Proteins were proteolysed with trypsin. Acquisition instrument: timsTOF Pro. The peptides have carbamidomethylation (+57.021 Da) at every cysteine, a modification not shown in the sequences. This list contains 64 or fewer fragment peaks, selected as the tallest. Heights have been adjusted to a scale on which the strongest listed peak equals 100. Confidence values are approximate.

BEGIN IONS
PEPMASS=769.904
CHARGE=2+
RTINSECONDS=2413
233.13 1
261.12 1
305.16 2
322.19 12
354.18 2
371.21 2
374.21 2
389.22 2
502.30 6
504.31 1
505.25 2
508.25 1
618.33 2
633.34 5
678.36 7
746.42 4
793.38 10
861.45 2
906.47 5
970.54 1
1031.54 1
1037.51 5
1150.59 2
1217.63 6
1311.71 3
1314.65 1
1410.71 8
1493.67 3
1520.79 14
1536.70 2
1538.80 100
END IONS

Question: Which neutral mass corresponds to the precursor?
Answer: By the relation M = (m/z − 1.00728) × 2, M is 1537.793 Da.

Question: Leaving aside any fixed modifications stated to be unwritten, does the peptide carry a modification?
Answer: No reportable modification.

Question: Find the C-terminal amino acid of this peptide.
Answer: Arginine, written R.

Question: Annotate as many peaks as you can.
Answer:
305.16	y2-NH3
322.19	y2
371.21	b3-H2O
374.21	internal-PYL
389.22	b3
502.30	b4
505.25	internal-PYLM
508.25	y4
618.33	internal-PYLMI
633.34	b5
678.36	y6
746.42	b6
793.38	y7
861.45	b7
906.47	y8
1031.54	b9
1037.51	y9
1150.59	y10
1217.63	b11
1410.71	y12
1538.80	parent

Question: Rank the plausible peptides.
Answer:
1. KPYLMIDAVADFR	0.99

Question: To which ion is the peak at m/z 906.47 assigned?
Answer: That's y8 at m/z 906.47, in other words the last 8 residues (IDAVADFR), charge 1+.

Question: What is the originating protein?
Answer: Deoxyhypusine synthase-like protein (CC_0359, Q9AB72), residues 239 to 251.

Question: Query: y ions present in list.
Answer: y2, y4, y6, y7, y8, y9, y10 and y12.

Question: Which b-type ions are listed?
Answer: b3, b4, b5, b6, b7, b9 and b11.